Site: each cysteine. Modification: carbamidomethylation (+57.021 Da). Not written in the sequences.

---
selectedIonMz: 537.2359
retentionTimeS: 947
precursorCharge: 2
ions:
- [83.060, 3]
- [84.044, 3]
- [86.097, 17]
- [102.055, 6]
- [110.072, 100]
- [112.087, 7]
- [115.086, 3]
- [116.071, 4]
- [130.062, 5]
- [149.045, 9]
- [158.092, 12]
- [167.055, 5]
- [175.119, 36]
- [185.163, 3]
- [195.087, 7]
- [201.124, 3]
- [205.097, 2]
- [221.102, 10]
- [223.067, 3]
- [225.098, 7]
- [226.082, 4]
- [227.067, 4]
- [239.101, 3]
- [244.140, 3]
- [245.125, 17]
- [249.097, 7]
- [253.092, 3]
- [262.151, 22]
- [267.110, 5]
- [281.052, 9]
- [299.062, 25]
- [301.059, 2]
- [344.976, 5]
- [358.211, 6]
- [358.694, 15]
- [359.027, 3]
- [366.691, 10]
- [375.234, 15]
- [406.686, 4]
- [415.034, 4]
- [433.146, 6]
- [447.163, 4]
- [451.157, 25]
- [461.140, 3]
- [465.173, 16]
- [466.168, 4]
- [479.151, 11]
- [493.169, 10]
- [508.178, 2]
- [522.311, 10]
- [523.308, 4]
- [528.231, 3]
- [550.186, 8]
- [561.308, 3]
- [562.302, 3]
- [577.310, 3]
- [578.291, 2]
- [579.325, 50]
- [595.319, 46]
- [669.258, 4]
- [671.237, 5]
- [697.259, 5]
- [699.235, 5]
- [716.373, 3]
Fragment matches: 175.119 = y1 +R | 262.151 = y2 +S | 375.234 = y3 +I | 595.319 = y5 +GY | 366.691 = y6 2+ +H | 227.067 = b2 +[Gln->pyro-Glu]-QD | 479.151 = b4 +DH | 699.235 = b6 +GY | 158.092 = y1-NH3 | 244.140 = y2-H2O | 245.125 = y2-NH3 | 358.211 = y3-NH3 | 577.310 = y5-H2O | 578.291 = y5-NH3 | 461.140 = b4-H2O | 84.044 = a1 | 451.157 = a4 | 671.237 = a6 | 528.231 = precursor-H2O 2+ | 195.087 = int HG | 201.124 = int IS | 225.098 = int DH-CO | 253.092 = int DH | 86.097 = imm L/I | 110.072 = imm H | 112.087 = imm R-NH3
Interpretation: [Gln->pyro-Glu]-QDDHGYISR
Probability: 99%
Elemental formula: C45H64N14O17
Monoisotopic mass: 1072.4574 Da
Precursor mass error: -0.1 ppm
Bonds covered: 6 of 8
Source protein: Alpha-crystallin A chain (Cryaa, P24622)
Residues: 127-135
Organism: Mus musculus
Observed mass: 1072.457 Da
Order not shown by the fragments: Q1-D2, G5-Y6

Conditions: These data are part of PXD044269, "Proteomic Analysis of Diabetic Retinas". Organism of origin: Mus musculus. Sample conditions: strain: C57BL/6J; material: retina; extract: global proteome (no glycan enrichment). Peptides were produced with trypsin as the protease. Fragment spectra were generated by HCD and measured on LTQ Orbitrap Velos.